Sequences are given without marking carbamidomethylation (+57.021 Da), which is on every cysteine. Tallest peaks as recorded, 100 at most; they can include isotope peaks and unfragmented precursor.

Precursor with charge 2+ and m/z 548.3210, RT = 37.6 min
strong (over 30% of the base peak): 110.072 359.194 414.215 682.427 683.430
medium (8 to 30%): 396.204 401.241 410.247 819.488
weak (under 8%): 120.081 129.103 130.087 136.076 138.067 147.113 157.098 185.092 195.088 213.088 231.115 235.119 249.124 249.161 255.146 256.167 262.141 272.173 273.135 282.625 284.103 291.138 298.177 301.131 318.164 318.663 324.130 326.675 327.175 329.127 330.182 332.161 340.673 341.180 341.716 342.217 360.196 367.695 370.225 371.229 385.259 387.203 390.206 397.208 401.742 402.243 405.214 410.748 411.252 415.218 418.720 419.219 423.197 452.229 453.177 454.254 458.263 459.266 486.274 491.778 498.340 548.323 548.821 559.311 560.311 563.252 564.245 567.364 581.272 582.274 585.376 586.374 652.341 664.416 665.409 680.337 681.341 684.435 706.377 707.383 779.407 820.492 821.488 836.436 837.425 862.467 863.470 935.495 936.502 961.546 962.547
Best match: IYHPSLLPR
Match probability: 50%
Not ruled out: IYHPSILPR (prob. 50%)
Precursor neutral mass: 1094.627 Da
Explained peaks, taking the likeliest candidate: 110.072 -> immonium H, 136.076 -> immonium Y, 157.098 -> internal PS-CO, 185.092 -> internal PS, 235.119 -> internal HP, 249.161 -> a2, 255.146 -> y2-NH3, 272.173 -> y2, 273.135 -> internal YH-CO, 298.177 -> internal PSL, 301.131 -> internal YH, 341.716 -> y6²⁺, 342.217 -> y6²⁺ 13C, 385.259 -> y3, 396.204 -> b3-H2O, 397.208 -> b3-H2O 13C, 401.241 -> y7-H2O²⁺, 401.742 -> y7-H2O²⁺ 13C, 402.243 -> y7-H2O²⁺ 13C2, 410.247 -> y7²⁺, 410.748 -> y7²⁺ 13C, 411.252 -> y7²⁺ 13C2, 414.215 -> b3, 415.218 -> b3 13C, 491.778 -> y8²⁺, 498.340 -> y4, 548.323 -> prec²⁺, 548.821 -> prec²⁺ 13C, 567.364 -> y5-H2O, 585.376 -> y5, 664.416 -> y6-H2O, 682.427 -> y6, 683.430 -> y6 13C, 684.435 -> y6 13C2, 819.488 -> y7, 820.492 -> y7 13C, 821.488 -> y7 13C2
Likely also present: KEGHEVVGVFTVPDK, charge 3, m/z 547.63; its peaks: 147.113 -> y1, 262.141 -> y2, 359.194 -> y3, 452.229 -> b4, 458.263 -> y4, 559.311 -> y5, 581.272 -> b5, 680.337 -> b6, 706.377 -> y6, 779.407 -> b7, 862.467 -> y8, 935.495 -> b9

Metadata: Sample source (organism): Homo sapiens. Ions fragmented via HCD.